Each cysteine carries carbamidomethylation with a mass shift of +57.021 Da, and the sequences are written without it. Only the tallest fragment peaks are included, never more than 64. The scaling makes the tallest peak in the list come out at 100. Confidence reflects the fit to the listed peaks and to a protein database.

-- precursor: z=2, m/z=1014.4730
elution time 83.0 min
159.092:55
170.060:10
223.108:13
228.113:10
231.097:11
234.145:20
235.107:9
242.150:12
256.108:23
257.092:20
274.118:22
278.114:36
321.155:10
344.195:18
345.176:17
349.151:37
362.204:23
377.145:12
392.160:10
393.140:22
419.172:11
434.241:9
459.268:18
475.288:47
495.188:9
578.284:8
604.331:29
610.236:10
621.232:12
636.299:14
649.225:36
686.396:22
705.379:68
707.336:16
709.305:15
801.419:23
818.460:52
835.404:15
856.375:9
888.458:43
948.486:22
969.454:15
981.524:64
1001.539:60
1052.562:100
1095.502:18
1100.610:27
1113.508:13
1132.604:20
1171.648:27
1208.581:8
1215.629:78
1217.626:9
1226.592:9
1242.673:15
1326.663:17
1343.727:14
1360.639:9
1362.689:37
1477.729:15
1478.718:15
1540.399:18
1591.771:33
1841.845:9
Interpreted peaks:
mz,ion
234.145,y2 +SK
362.204,y3 +Q
475.288,y4 +L
604.331,y5 +E
705.379,y6 +T
818.460,y7 +L
981.524,y8 +Y
1052.562,y9 +A
1215.629,y10 +Y
1362.689,y11 +F
1477.729,y12 +D
1591.771,y13 +N
1841.845,y15 +SY
274.118,b2 +WS
344.195,y3-H2O
345.176,y3-NH3
256.108,b2-H2O
419.172,b3-H2O
649.225,b5-NH3
231.097,int TE
235.107,int YA
242.150,int LQ
377.145,int NDF
393.140,int YND
159.092,imm(W)
Hits:
- WSYNDFYAYLTELQSK (99%)
PTMs: none | Elemental formula: C96H130N20O29 | Theoretical neutral mass: 2026.9313 Da | Error: +0.1 ppm | Share of listed intensity explained: 55% | Bond coverage: 14 of 15
Probable second peptide in the scan: GGYAIPAYNFNNMEQLQAIIQACVETK [z=3] - b3 278.114, b4 349.151, y5 636.299, y6 707.336, y7 835.404, y8 948.486, y10 1132.604

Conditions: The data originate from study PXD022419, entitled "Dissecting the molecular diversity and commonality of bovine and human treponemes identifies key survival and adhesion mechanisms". Sample details: organism: Treponema phagedenis; material: cell pellet. The digestion used trypsin. Run on Q Exactive.